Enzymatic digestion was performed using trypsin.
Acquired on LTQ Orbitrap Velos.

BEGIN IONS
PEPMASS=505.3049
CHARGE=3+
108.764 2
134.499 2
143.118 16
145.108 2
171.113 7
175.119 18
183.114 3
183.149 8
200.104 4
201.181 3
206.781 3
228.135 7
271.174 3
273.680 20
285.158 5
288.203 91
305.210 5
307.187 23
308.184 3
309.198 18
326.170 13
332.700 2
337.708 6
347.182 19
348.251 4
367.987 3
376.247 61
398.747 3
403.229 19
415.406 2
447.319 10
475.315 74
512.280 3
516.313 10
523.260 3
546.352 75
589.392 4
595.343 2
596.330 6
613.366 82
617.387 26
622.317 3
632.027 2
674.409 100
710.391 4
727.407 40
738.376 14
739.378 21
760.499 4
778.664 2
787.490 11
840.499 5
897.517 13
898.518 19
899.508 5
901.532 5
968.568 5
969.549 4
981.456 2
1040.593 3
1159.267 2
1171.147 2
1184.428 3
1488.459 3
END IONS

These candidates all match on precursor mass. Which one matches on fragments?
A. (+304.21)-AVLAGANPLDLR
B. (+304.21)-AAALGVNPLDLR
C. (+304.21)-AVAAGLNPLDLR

Result: C, (+304.21)-AVAAGLNPLDLR. b and y ions matched in the spectrum: 11 for A, 10 for B and 17 for C.

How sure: 0.99
Marked peaks:
ion	m/z
y1	175.119
y2	288.203
y3	403.229
y4	516.313
y5	613.366
y5++	307.187
y6	727.407
y7	840.499
y8	897.517
y9	968.568
b1	376.247
b2	475.315
b3	546.352
b4	617.387
b5	674.409
b6	787.490
b7	901.532
y2-NH3	271.174
y5-NH3	596.330
y6-NH3	710.391
a1	348.251
a2	447.319
a4	589.392
int(VA-CO)	143.118
int(VA)	171.113
int(AAG)	200.104
int(LN)	228.135
int(PLD)	326.170
whole tag	305.210